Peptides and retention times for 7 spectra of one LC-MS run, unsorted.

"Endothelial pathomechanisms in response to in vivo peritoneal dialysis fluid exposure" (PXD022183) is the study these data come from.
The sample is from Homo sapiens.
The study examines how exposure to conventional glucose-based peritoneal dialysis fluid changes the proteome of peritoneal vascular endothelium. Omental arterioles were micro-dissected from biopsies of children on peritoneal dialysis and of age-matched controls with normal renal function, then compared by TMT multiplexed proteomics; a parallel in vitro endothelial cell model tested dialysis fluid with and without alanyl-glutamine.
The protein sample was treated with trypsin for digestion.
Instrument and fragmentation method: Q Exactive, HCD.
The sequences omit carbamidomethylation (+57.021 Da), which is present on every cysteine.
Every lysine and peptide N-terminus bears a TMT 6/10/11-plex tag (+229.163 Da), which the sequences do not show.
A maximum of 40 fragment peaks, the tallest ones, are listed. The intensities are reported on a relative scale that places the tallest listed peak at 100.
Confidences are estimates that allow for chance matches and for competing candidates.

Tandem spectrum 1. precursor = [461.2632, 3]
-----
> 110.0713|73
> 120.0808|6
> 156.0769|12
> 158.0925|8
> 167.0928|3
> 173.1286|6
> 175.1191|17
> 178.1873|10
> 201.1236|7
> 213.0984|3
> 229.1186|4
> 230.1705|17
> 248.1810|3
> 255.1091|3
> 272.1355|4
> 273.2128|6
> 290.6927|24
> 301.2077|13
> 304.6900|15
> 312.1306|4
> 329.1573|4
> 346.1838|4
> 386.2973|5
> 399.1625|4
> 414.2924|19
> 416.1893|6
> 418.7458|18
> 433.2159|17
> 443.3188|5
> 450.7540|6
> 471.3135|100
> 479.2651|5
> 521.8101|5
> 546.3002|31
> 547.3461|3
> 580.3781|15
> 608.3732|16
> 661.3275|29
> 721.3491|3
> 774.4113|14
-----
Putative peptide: ALGHLDLSGNR 99%
Labelled peaks: 175.1191 y1 +R, 346.1838 y3 +GN, 433.2159 y4 +S, 546.3002 y5 +L, 661.3275 y6 +D, 774.4113 y7 +L, 301.2077 b1 +A, 414.2924 b2 +L, 471.3135 b3 +G, 608.3732 b4 +H, 304.6900 b4++, 418.7458 b6++ +LD, 158.0925 y1-NH3, 272.1355 y2-NH3, 329.1573 y3-NH3, 416.1893 y4-NH3, 273.2128 a1, 386.2973 a2, 443.3188 a3, 580.3781 a4, 173.1286 int LS-CO, 201.1236 int LS, 229.1186 int LD, 479.2651 int HLDL, 110.0713 imm. H, 230.1705 whole tag
RT (min): 60.0

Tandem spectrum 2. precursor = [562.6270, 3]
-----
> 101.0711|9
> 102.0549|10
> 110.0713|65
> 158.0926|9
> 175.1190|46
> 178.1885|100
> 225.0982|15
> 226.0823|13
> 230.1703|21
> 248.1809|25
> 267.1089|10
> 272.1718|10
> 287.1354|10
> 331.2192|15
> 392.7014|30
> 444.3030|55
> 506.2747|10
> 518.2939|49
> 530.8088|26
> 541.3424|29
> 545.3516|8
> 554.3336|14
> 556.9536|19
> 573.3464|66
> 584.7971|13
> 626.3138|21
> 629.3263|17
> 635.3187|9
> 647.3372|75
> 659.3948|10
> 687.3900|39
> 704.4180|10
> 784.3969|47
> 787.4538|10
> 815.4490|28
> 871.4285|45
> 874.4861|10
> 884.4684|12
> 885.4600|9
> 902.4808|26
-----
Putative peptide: TLENQSHETLER 99%
Labelled peaks: 175.1190 y1 +R, 518.2939 y4 +TLE, 647.3372 y5 +E, 784.3969 y6 +H, 392.7014 y6++, 871.4285 y7 +S, 331.2192 b1 +T, 444.3030 b2 +L, 573.3464 b3 +E, 687.3900 b4 +N, 815.4490 b5 +Q, 902.4808 b6 +S, 584.7971 b8++ +HE, 635.3187 b9++ +T, 158.0926 y1-NH3, 287.1354 y2-NH3, 629.3263 y5-H2O, 884.4684 b6-H2O, 885.4600 b6-NH3, 626.3138 b9-H2O++, 545.3516 a3, 659.3948 a4, 787.4538 a5, 874.4861 a6, 556.9536 precursor-NH3+++, 225.0982 int SH, 267.1089 int HE, 101.0711 imm. Q, 102.0549 imm. E, 110.0713 imm. H, 230.1703 whole tag
RT (min): 38.1

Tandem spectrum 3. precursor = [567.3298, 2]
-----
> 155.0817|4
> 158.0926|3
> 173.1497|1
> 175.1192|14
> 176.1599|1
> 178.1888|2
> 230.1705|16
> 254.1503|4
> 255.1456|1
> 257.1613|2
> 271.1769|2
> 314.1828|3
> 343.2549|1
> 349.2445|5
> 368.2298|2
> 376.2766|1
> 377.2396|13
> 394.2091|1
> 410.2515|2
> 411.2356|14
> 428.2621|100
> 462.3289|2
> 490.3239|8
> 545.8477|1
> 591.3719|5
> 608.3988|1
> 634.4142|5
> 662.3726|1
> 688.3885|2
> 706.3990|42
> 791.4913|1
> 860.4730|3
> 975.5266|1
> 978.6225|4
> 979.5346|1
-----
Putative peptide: FITDPGVR 99%
Labelled peaks: 175.1192 y1 +R, 428.2621 y4 +PGV, 377.2396 b1 +F, 490.3239 b2 +I, 591.3719 b3 +T, 706.3990 b4 +D, 860.4730 b6 +PG, 158.0926 y1-NH3, 257.1613 y2-NH3, 314.1828 y3-NH3, 410.2515 y4-H2O, 411.2356 y4-NH3, 688.3885 b4-H2O, 349.2445 a1, 462.3289 a2, 155.0817 int PG, 254.1503 int PGV, 230.1705 whole tag
RT (min): 68.2

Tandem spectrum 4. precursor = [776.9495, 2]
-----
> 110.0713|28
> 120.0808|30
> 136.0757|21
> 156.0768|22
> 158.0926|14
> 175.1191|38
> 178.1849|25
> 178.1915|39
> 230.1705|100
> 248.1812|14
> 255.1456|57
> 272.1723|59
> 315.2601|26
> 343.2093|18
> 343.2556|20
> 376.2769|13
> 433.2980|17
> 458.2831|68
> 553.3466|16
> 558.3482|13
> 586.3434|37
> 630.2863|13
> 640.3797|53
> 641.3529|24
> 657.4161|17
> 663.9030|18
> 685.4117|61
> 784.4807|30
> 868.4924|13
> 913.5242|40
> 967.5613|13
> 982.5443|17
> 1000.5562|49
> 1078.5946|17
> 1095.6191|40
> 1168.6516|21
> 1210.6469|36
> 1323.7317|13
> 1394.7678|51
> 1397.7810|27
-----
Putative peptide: LDQVVESPAIPR 99%
Labelled peaks: 175.1191 y1 +R, 272.1723 y2 +P, 553.3466 y5 +PAI, 640.3797 y6 +S, 868.4924 y8 +VE, 967.5613 y9 +V, 1095.6191 y10 +Q, 1210.6469 y11 +D, 343.2556 b1 +L, 458.2831 b2 +D, 586.3434 b3 +Q, 685.4117 b4 +V, 784.4807 b5 +V, 913.5242 b6 +E, 1000.5562 b7 +S, 1168.6516 b9 +PA, 158.0926 y1-NH3, 255.1456 y2-NH3, 1078.5946 y10-NH3, 982.5443 b7-H2O, 315.2601 a1, 558.3482 a3, 657.4161 a4, 230.1705 whole tag
RT (min): 76.9

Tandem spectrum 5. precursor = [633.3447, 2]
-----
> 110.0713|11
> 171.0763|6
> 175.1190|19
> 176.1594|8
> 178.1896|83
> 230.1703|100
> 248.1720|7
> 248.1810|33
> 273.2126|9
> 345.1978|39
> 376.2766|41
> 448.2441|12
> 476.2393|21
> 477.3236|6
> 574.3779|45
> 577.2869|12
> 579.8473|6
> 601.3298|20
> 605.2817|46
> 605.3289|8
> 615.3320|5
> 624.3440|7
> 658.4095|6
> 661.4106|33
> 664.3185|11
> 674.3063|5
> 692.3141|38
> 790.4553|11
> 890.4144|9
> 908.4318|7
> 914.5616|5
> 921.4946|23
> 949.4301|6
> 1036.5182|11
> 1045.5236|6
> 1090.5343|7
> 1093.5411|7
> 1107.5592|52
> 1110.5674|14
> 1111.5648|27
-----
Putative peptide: DMESPTK 99%
Labelled peaks: 376.2766 y1 +K, 477.3236 y2 +T, 574.3779 y3 +P, 661.4106 y4 +S, 790.4553 y5 +E, 921.4946 y6 +M, 345.1978 b1 +D, 476.2393 b2 +M, 605.2817 b3 +E, 692.3141 b4 +S, 890.4144 b6 +PT, 674.3063 b4-H2O, 448.2441 a2, 577.2869 a3, 664.3185 a4, 624.3440 precursor-H2O++, 230.1703 whole tag
RT (min): 44.0

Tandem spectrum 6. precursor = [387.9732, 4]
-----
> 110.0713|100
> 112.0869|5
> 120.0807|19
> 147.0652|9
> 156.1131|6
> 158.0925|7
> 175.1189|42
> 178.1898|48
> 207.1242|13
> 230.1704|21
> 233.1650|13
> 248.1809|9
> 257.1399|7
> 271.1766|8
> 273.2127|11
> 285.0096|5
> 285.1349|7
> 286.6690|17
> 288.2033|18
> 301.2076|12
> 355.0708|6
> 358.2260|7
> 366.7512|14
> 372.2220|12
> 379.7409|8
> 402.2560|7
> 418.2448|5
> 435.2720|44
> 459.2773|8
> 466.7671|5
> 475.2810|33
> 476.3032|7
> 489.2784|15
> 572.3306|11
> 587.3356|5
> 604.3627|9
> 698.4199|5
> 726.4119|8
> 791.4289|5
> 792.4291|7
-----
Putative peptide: ATGQRPHHFLR 99%
Labelled peaks: 175.1189 y1 +R, 288.2033 y2 +L, 435.2720 y3 +F, 572.3306 y4 +H, 286.6690 y4++, 301.2076 b1 +A, 402.2560 b2 +T, 459.2773 b3 +G, 587.3356 b4 +Q, 372.2220 b5++ +R, 489.2784 b7++ +PH, 158.0925 y1-NH3, 271.1766 y2-NH3, 418.2448 y3-NH3, 726.4119 b5-NH3, 273.2127 a1, 257.1399 int HF-CO, 285.1349 int HF, 110.0713 imm. H, 112.0869 imm. R-NH3, 120.0807 imm. F, 230.1704 whole tag
RT (min): 26.8

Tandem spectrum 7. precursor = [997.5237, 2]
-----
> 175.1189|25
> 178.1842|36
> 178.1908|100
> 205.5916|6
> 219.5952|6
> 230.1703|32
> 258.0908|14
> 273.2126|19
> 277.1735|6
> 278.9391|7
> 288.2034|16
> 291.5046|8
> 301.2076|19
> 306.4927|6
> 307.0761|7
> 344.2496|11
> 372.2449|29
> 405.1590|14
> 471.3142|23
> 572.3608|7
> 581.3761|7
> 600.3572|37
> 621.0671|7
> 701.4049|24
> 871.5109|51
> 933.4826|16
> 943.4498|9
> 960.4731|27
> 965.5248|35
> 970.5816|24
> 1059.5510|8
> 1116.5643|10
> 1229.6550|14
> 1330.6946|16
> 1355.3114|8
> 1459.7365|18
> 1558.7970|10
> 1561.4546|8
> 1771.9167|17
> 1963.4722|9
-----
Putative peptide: AAVETLGVPCFLGGM[+15.9949]AR 99%
Labelled peaks: 175.1189 y1 +R, 301.2076 b1 +A, 372.2449 b2 +A, 471.3142 b3 +V, 600.3572 b4 +E, 701.4049 b5 +T, 871.5109 b7 +LG, 970.5816 b8 +V, 960.4731 y9-CH4SO, 1116.5643 y11-CH4SO, 1229.6550 y12-CH4SO, 1330.6946 y13-CH4SO, 1459.7365 y14-CH4SO, 273.2126 a1, 344.2496 a2, 572.3608 a4, 965.5248 precursor-CH4SO++, 405.1590 int PCF, 230.1703 whole tag
RT (min): 96.3